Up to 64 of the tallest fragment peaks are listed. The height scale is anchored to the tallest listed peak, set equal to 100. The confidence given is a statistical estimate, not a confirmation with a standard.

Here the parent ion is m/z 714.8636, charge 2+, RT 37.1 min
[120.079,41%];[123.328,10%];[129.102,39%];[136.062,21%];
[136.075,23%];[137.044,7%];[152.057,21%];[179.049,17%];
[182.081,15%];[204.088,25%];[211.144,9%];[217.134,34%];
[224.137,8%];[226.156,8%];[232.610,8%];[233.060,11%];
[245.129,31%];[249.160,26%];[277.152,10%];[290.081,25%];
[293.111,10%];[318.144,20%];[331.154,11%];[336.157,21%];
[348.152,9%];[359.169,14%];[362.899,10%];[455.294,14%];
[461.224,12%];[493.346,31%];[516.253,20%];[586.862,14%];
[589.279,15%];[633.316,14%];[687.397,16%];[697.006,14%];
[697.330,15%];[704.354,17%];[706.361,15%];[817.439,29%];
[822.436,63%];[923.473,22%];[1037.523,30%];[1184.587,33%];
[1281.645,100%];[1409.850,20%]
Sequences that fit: {"FPFNTPKTKEGY": 0.99}
Mods: none; Mass error: +2.9 ppm; Share of listed intensity explained: 45%; Backbone bonds with an ion: 6 of 11; Organism: Homo sapiens; Order not fixed by the main ion series: P6-G11
Labelled peaks: 182.081 y1 | 822.436 y7 | 923.473 y8 | 1037.523 y9 | 1184.587 y10 | 1281.645 y11 | 245.129 b2 | 589.279 b5-H2O | 217.134 a2 | 226.156 int PK | 359.169 int PFN | 455.294 int PKTK | 120.079 imm. F | 136.075 imm. Y

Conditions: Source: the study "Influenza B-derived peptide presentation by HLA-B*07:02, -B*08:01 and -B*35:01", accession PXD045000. Species sampled: Homo sapiens. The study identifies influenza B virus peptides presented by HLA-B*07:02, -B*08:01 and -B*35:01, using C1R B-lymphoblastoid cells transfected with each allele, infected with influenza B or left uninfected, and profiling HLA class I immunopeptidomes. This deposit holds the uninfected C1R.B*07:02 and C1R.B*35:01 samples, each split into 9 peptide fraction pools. Experimental condition: strain: C1R.B*35:01; material: B-lymphoblastoid cells; genotype: transfected with HLA-B*35:01; treatment: uninfected; extract: HLA class I peptides immunopurified with W6/32 antibody; fraction: pool 9. Undigested sample; no protease applied. The peptides were measured on Q Exactive.